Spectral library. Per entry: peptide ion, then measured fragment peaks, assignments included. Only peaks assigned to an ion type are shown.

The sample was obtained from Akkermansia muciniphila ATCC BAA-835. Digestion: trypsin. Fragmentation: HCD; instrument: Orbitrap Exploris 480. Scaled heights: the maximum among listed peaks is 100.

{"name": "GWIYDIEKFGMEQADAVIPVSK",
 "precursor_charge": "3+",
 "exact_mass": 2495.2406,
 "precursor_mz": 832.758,
 "ions": [[430.266,100,"y4"],[244.108,94,"b2"],[129.102,49,"y1-H2O"],[216.113,21,"a2"],[357.192,20,"b3"],[828.486,20,"y8"],[120.081,20,"immonium F"],[543.351,18,"y5"],[234.145,18,"y2"],[136.076,15,"immonium Y"],[1070.542,14,"y19++"],[899.519,12,"y9"],[713.458,11,"y7"],[392.181,10,"internal-IYD"],[810.426,8,"y15++"],[642.420,8,"y6"],[874.946,7,"y16++"],[159.092,7,"immonium W"],[1344.671,6,"y13"],[1491.750,6,"y14"],[211.144,5,"internal-IP"],[284.161,5,"internal-PVS"],[1027.578,5,"y10"],[931.488,5,"y17++"],[147.112,5,"y1"],[101.071,5,"immonium Q"],[102.055,5,"immonium E"],[183.150,5,"internal-IP-CO"],[866.438,4,"y16-NH3++"],[635.282,4,"b5"]]}
Estimated probability: 99%

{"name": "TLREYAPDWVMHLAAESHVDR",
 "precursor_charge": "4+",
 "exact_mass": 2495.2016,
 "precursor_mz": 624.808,
 "ions": [[884.422,100,"y8"],[946.463,92,"b8"],[734.384,88,"b6"],[110.071,69,"immonium H"],[159.092,66,"immonium W"],[567.786,64,"y10++"],[633.307,54,"y11++"],[997.505,50,"y9"],[813.390,38,"y7"],[158.092,37,"y1-NH3"],[613.302,36,"y5"],[389.214,35,"y3"],[269.106,30,"internal-MH"],[307.157,28,"y5++"],[1132.542,28,"b9"],[175.119,27,"y1"],[499.256,25,"y9++"],[682.839,23,"y12++"],[213.087,23,"internal-PD"],[706.387,23,"a6"],[663.350,21,"b5"],[881.919,21,"y15++"],[588.282,20,"y15+++"],[526.272,19,"y4"],[378.860,19,"y10+++"],[422.540,18,"y11+++"],[775.885,18,"y13++"],[742.349,18,"y6"],[750.361,18,"b12++"],[833.396,18,"y14++"],[263.640,17,"y4++"],[382.189,17,"internal-MHL"],[284.123,17,"internal-APD"],[251.150,17,"internal-HL"],[566.775,17,"b9++"],[442.714,17,"y8++"],[1134.560,16,"y10"],[517.590,15,"y13+++"]]}
Estimated probability: 99%

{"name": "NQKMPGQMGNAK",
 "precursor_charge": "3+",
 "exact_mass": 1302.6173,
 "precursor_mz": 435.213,
 "ions": [[520.254,100,"y5"],[389.214,87,"y4"],[802.386,74,"y8"],[129.102,55,"y1-H2O"],[104.053,42,"immonium M"],[631.288,41,"y6-NH3"],[401.697,39,"y8++"],[688.310,33,"y7-NH3"],[393.185,31,"y8-NH3++"],[705.331,29,"y7"],[502.245,26,"b4"],[354.177,24,"b3-NH3"],[243.109,24,"b2"],[785.363,22,"y8-NH3"],[101.071,21,"immonium Q"],[147.112,20,"y1"],[218.149,19,"y2"],[283.139,16,"internal-PGQ"],[485.219,15,"b4-NH3"],[648.316,14,"y6"],[531.264,11,"y10++"],[226.083,11,"b2-NH3"],[467.213,11,"y9++"],[303.112,11,"internal-MGN"],[372.189,10,"y4-NH3"],[130.086,10,"y1-NH3"],[933.429,10,"y9"],[332.193,8,"y3"],[639.280,8,"b6-NH3"],[319.657,6,"b6-H2O++"],[374.149,6,"internal-GQMG"],[286.124,6,"internal-MPG"],[315.166,6,"y3-NH3"]]}
Estimated probability: 99%

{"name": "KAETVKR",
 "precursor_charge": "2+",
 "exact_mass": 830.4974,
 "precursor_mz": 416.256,
 "ions": [[703.409,100,"y6"],[175.119,68,"y1"],[407.743,51,"p-NH3++"],[632.372,50,"y5"],[503.329,19,"y4"],[407.252,9,"p-H2O++"],[200.140,7,"b2"],[286.188,5,"y2-NH3"],[183.113,5,"b2-NH3"],[402.282,5,"y3"],[101.108,5,"a1"],[686.388,4,"y6-NH3"],[614.363,4,"y5-H2O"],[657.394,4,"b6"],[303.214,3,"y2"],[529.299,3,"b5"],[352.210,3,"y6++"],[685.394,3,"y6-H2O"],[158.093,2,"y1-NH3"],[307.684,2,"y5-H2O++"],[329.182,2,"b3"],[312.155,2,"b3-NH3"],[311.172,2,"b3-H2O"],[615.346,1,"y5-NH3"],[316.687,1,"y5++"],[182.130,1,"b2-H2O"],[501.307,1,"a5"]]}
Estimated probability: 99%